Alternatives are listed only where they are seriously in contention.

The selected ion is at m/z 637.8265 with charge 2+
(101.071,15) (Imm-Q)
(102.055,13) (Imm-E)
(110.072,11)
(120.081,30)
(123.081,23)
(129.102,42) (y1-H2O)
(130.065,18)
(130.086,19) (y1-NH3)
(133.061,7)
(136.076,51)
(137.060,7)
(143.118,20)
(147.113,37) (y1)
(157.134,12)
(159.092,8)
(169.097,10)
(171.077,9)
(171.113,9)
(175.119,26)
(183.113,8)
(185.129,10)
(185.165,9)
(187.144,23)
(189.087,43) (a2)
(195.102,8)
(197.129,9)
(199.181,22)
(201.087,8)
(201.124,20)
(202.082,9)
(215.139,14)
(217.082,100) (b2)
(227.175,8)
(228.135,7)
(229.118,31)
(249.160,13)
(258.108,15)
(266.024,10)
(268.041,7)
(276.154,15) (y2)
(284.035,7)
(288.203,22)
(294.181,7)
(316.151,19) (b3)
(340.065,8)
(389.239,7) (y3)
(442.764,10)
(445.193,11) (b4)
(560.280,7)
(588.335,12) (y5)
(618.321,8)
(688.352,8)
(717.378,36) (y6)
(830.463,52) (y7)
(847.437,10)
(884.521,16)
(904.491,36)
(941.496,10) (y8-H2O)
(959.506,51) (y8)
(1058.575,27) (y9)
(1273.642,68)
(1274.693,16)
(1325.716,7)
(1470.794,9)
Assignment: SEVEIEQALEK
Probability: 0.99
PTMs: none
Formula: C54H91N13O22
Monoisotopic mass: 1273.6402 Da
Error: -1.3 ppm
Cleavages seen: 8 of 10
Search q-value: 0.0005
Order not shown by the fragments: S1-E2, Q7-A8

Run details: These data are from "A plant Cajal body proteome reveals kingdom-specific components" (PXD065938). The sample material stems from Nicotiana benthamiana. Sample details: material: leaf; extract: streptavidin-enriched biotinylated proteins; treatment: biotin labelling; method: Q Exactive HF, top7; pooled peak list. Protease used: trypsin. Fragment m/z values are singly charged equivalents where a charge could be assigned, and as recorded otherwise.